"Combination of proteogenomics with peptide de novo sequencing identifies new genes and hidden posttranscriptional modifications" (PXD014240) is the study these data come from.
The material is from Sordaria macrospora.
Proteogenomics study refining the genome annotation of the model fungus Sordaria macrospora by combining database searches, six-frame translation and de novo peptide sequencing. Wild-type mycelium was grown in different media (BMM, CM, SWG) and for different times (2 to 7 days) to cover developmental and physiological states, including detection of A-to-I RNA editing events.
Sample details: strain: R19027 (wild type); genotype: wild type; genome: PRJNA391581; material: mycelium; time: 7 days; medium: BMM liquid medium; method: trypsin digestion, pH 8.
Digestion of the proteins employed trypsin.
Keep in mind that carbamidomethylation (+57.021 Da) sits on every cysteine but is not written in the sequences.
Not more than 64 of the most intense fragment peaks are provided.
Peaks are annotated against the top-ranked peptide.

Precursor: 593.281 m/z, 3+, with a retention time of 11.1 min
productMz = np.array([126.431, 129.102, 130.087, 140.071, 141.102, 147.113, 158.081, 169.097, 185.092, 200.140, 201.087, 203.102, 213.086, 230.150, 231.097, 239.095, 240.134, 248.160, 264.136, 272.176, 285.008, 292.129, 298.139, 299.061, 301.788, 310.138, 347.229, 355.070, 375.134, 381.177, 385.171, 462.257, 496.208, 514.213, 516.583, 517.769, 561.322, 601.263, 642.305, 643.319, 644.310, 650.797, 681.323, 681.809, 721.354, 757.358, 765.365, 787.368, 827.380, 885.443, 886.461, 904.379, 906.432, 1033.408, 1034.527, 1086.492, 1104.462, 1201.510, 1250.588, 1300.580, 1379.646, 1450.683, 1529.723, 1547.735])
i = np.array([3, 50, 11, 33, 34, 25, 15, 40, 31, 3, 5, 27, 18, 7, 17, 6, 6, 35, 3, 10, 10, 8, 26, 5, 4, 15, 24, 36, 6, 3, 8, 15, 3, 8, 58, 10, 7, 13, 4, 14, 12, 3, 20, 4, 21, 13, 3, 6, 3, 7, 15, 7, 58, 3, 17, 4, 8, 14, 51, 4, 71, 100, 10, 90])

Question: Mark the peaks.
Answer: {"y1-18": 129.102, "y1-17": 130.087, "internal PA-28": 141.102, "y1": 147.113, "internal PA": 169.097, "internal AE": 201.087, "a2": 203.102, "b2-18": 213.086, "y2-18": 230.150, "b2": 231.097, "y2": 248.160, "internal PAE": 298.139, "b3-18": 310.138, "y3": 347.229, "internal CVD": 375.134, "b4-18": 381.177, "internal PAES": 385.171, "y4": 462.257, "internal PAESE": 514.213, "y14(3+)": 516.583, "y9(2+)": 517.769, "y5": 561.322, "internal PAESEK": 642.305, "y12-18(2+)": 681.323, "y12-17(2+)": 681.809, "y6": 721.354, "y14-18(2+)": 765.365, "y8": 906.432, "y9": 1034.527, "y12": 1379.646, "y13": 1450.683, "y14-18": 1529.723, "y14": 1547.735}

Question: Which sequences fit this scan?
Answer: ETPAESEKGQCVDVTK
Reliability: 0.99